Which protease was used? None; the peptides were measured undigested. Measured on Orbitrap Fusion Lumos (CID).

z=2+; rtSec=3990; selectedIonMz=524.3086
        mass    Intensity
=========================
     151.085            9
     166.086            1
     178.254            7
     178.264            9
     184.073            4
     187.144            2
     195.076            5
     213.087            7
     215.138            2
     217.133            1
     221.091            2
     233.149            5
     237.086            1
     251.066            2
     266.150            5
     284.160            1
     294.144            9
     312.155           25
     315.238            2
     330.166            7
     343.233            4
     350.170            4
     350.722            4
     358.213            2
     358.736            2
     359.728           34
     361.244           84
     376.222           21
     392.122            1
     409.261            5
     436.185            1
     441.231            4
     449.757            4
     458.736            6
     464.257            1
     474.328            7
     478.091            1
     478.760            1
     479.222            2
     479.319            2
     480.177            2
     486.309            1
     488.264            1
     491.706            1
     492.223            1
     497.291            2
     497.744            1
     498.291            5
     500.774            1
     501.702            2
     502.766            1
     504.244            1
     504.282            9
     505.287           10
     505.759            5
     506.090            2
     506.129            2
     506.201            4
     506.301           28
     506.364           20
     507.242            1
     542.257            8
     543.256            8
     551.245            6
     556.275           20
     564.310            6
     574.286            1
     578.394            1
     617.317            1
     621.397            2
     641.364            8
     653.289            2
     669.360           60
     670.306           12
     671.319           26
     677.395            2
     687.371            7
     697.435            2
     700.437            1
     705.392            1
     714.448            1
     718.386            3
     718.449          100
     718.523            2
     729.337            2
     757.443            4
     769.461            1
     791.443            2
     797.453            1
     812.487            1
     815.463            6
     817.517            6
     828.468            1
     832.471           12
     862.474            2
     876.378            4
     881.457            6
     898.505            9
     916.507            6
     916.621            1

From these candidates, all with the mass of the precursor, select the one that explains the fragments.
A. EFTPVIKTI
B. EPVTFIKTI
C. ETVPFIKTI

C, peptide ETVPFIKTI. A count of matched b and y ions gives 7 for A, 8 for B and 13 for C.

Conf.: 0.99
Fragment ions: 213.087 (b2-H2O), 215.138 (y2-H2O), 233.149 (y2), 312.155 (b3-H2O), 330.166 (b3), 343.233 (y3-H2O), 350.722 (y6-H2O++), 358.213 (internal-PFI), 359.728 (y6++), 361.244 (y3), 409.261 (y7++), 449.757 (b8-H2O++), 474.328 (y4), 486.309 (internal-PFIK), 556.275 (b5-H2O), 574.286 (b5), 621.397 (y5), 669.360 (b6-H2O), 687.371 (b6), 700.437 (y6-H2O), 718.449 (y6), 797.453 (b7-H2O), 815.463 (b7), 817.517 (y7), 898.505 (b8-H2O), 916.507 (b8)